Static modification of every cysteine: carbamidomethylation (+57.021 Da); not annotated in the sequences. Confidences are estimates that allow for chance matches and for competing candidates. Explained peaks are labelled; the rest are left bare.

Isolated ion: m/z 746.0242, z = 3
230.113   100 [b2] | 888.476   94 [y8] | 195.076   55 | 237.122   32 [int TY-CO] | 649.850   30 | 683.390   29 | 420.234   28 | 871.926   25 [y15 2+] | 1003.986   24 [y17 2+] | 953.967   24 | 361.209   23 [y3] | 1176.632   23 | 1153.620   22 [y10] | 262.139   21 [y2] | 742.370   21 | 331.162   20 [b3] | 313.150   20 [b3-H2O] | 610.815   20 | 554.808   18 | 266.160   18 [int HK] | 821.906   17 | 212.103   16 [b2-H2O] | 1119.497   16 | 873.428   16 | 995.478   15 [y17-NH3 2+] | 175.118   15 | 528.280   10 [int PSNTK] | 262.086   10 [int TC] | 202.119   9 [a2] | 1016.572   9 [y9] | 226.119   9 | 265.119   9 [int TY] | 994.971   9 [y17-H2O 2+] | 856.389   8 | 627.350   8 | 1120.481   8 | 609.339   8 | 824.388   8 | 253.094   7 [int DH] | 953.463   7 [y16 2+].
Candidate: TQTYTCNVDHKPSNTKVDK (strong)
Source protein: Immunoglobulin heavy constant gamma 2 (IGHG2, P01859)
Protein positions: 78-96
Neutral mass: 2235.051 Da
Order not shown by the fragments: T1-Q2, T5-D9, P12-K16, D18-K19

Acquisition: Species of origin: Homo sapiens. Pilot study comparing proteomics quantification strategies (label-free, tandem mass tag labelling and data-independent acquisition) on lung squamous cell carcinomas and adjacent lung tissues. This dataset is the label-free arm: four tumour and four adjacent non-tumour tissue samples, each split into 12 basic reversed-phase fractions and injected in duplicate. Sample details: material: lung tissue; clinical group: lung squamous cell carcinoma tumor; method: label-free LC-MS/MS, Q Exactive, basic reversed-phase fractionation; fraction: bRPLC fraction 02. Note that fragmentation was by HCD.